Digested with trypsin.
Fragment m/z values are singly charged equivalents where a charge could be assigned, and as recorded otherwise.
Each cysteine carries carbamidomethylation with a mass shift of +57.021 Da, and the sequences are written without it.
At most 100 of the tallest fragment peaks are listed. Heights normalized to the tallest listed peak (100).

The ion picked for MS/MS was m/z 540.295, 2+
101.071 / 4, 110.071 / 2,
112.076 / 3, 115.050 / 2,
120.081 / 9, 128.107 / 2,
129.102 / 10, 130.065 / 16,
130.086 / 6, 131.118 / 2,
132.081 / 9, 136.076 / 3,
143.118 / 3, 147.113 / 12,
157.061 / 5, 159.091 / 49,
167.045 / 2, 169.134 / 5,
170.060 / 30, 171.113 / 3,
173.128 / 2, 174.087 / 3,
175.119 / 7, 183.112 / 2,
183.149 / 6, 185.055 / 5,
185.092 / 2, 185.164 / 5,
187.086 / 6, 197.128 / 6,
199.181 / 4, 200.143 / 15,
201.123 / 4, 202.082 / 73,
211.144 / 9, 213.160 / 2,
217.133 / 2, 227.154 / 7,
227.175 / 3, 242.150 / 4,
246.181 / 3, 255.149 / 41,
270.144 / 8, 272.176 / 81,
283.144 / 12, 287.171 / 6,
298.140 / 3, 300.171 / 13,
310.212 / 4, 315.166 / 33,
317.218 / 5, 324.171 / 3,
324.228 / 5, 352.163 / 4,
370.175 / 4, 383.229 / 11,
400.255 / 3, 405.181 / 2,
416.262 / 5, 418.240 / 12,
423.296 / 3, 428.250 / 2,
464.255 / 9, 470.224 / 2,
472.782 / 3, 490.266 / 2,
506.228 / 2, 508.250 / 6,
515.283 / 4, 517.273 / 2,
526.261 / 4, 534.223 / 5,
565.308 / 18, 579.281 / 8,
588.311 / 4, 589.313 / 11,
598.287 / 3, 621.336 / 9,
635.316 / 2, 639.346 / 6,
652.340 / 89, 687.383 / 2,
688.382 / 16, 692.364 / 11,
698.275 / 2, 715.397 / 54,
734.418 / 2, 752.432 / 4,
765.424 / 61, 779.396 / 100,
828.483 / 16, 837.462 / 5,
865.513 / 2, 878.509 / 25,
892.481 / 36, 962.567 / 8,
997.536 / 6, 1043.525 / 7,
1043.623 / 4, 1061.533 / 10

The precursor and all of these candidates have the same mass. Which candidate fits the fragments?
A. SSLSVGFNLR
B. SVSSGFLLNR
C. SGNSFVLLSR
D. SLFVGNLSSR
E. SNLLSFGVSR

(E)
Matched b and y fragment ions: 1 for A, 1 for B, 1 for C, 2 for D and 10 for E.

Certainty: 0.99
Annotated peaks: y1 175.119, y4 418.240, y5 565.308, y6 652.340, y7 765.424, y8 878.509, b2 202.082, b3 315.166, b4 428.250, b5 515.283, y6-17 635.316, b2-17 185.055, b3-17 298.140, a2 174.087, a3 287.171, a4 400.255, immonium F 120.081